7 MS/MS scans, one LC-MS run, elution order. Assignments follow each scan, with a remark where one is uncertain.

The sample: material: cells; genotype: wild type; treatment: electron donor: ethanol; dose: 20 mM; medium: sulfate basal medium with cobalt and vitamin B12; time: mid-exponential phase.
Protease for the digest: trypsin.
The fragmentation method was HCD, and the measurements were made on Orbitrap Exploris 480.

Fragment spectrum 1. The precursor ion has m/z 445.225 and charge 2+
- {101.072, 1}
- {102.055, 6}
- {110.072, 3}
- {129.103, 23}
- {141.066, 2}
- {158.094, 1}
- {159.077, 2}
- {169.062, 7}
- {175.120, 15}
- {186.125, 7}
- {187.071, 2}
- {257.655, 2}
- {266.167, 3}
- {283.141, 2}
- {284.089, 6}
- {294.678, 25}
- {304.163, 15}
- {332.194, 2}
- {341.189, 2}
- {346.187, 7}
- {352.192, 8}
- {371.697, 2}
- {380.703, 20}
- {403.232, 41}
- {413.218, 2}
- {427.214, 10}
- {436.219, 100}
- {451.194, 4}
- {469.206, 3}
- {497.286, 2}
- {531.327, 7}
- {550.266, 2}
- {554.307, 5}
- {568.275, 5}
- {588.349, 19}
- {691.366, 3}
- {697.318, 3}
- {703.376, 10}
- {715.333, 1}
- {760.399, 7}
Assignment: DAKAAEER
ID confidence: 85%
Other candidates: none of these [15%]
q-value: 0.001; Observed mass: 888.435 Da
Explained peaks: 102.055 (imm(E)), 158.094 (y(1)-NH3), 159.077 (a(2)), 169.062 (b(2)-H2O), 175.120 (y(1)), 187.071 (b(2)), 304.163 (y(2)), 352.192 (y(6)++), 436.219 (precursor-H2O++), 568.275 (b(6)-H2O), 697.318 (b(7)-H2O), 703.376 (y(6)), 715.333 (b(7))

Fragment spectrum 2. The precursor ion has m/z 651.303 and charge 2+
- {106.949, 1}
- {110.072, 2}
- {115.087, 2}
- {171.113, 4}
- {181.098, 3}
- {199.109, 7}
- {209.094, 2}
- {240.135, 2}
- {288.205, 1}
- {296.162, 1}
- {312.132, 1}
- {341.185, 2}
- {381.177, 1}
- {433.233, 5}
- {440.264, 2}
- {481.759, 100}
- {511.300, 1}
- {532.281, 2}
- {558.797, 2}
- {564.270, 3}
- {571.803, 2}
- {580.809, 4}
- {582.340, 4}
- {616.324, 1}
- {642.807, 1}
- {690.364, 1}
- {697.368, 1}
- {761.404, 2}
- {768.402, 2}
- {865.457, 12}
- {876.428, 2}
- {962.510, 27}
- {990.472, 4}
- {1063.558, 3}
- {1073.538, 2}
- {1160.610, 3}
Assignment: SSHNDAMAAELR
ID confidence: 90%
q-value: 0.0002; Observed mass: 1300.591 Da
Explained peaks: 110.072 (imm(H)), 288.205 (y(2)), 312.132 (b(3)), 564.270 (y(10)++), 690.364 (y(6)), 761.404 (y(7)), 876.428 (y(8)), 990.472 (y(9))
Likely co-fragmented peptide: AAPTPPADAAPAPR (2+, m/z 651.85): 240.135 (b(3)), 341.185 (b(4)), 440.264 (y(4)), 511.300 (y(5)), 582.340 (y(6)), 697.368 (y(7)), 768.402 (y(8)), 865.457 (y(9)), 962.510 (y(10)), 1063.558 (y(11)), 1160.610 (y(12))

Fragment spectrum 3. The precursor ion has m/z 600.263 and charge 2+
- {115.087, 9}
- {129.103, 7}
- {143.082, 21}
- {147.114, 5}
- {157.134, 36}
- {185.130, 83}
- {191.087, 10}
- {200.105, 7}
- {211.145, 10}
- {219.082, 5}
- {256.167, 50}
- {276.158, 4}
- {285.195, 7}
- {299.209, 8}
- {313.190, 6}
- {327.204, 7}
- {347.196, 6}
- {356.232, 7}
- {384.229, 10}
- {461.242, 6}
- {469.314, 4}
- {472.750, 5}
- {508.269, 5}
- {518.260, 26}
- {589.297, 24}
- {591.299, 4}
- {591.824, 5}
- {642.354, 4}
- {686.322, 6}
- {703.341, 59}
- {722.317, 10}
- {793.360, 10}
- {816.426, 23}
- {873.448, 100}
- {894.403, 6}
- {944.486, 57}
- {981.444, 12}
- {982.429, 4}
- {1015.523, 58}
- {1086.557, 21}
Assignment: SMSTAMDETAR
ID confidence: 90%
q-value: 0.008; Observed mass: 1198.511 Da
Explained peaks: 191.087 (a(2)), 219.082 (b(2)), 722.317 (y(6)), 793.360 (y(7)), 894.403 (y(8)), 981.444 (y(9))
Likely co-fragmented peptide: LAAAGLNAGNAEK (2+, m/z 600.33): 147.114 (y(1)), 185.130 (b(2)), 256.167 (b(3)), 276.158 (y(2)), 327.204 (b(4)), 347.196 (y(3)), 384.229 (b(5)), 461.242 (y(4)), 518.260 (y(5)), 589.297 (y(6)), 703.341 (y(7)), 816.426 (y(8)), 873.448 (y(9)), 944.486 (y(10)), 1015.523 (y(11))

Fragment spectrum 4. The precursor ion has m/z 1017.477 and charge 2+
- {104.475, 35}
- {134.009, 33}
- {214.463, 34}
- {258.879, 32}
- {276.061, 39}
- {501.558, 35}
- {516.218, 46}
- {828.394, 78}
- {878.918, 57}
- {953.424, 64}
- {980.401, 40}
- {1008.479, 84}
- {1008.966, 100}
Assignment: NYTHYDADIRDHEGISK
ID confidence: 60%
Other candidates: none of these [40%]
Observed mass: 2032.939 Da
Explained peaks: 516.218 (b(4)), 828.394 (y(14)++), 878.918 (y(15)++), 1008.479 (precursor-H2O++), 1008.966 (precursor-NH3++)

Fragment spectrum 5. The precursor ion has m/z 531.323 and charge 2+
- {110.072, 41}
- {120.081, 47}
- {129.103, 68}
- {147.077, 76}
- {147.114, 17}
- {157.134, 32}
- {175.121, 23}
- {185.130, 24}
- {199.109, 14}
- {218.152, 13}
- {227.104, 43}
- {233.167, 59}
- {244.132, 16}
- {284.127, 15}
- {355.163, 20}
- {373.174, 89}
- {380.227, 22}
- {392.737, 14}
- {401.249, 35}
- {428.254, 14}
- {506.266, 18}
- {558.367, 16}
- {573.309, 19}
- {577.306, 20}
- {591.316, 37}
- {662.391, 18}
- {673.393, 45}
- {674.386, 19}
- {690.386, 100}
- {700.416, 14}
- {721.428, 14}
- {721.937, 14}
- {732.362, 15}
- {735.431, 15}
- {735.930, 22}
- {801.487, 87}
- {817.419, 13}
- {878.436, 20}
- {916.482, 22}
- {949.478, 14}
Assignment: FIKDVLQAK
ID confidence: 99%
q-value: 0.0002; Observed mass: 1060.631 Da
Explained peaks: 120.081 (imm(F)), 129.103 (y(1)-H2O), 147.114 (y(1)), 218.152 (y(2)), 233.167 (a(2)), 244.132 (b(4)-NH3++), 392.737 (y(7)-NH3++), 401.249 (y(7)++), 558.367 (y(5)), 673.393 (y(6)), 801.487 (y(7))
Likely co-fragmented peptide: LADKYVPEGA (2+, m/z 531.78): 147.077 (y(2)), 185.130 (b(2)), 373.174 (y(4)), 428.254 (b(4)), 591.316 (b(5)), 690.386 (b(6)), 878.436 (y(8)), 916.482 (b(8)), 949.478 (y(9))

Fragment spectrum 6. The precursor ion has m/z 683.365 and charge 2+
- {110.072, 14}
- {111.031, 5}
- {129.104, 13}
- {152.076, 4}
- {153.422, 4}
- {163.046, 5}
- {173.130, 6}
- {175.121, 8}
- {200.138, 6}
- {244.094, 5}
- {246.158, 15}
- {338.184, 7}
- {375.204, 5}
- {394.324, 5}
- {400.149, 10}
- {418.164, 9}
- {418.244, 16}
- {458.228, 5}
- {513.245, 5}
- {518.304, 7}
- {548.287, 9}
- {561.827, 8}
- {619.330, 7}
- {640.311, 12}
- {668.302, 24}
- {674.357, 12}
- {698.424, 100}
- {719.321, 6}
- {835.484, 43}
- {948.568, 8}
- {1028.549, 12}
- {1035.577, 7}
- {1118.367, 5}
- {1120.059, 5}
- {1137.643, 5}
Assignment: GADSSIHPLLEAR
ID confidence: 99%
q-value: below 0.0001; Observed mass: 1364.715 Da
Explained peaks: 110.072 (imm(H)), 175.121 (y(1)), 244.094 (b(3)), 246.158 (y(2)), 338.184 (int(SIH)), 375.204 (y(3)), 400.149 (b(5)-H2O), 418.164 (b(5)), 418.244 (y(7)++), 518.304 (y(9)++), 561.827 (y(10)++), 619.330 (y(11)++), 640.311 (a(7)), 668.302 (b(7)), 674.357 (precursor-H2O++), 698.424 (y(6)), 835.484 (y(7)), 948.568 (y(8))

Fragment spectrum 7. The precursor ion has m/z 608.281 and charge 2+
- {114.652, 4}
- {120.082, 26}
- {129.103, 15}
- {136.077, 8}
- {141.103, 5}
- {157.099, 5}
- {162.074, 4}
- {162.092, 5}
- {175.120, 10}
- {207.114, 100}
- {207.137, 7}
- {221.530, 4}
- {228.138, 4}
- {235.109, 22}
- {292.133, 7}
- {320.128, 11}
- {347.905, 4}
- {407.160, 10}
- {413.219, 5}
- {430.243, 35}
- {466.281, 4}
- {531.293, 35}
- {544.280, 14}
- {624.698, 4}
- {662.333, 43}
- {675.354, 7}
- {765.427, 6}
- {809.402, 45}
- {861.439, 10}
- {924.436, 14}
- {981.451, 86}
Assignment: SFGDFMTPASR
ID confidence: 99%
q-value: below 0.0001; Observed mass: 1214.547 Da
Explained peaks: 120.082 (imm(F)), 175.120 (y(1)), 207.114 (a(2)), 235.109 (b(2)), 292.133 (b(3)), 320.128 (int(FGD)), 407.160 (b(4)), 413.219 (y(4)-NH3), 430.243 (y(4)), 531.293 (y(5)), 662.333 (y(6)), 809.402 (y(7)), 924.436 (y(8)), 981.451 (y(9))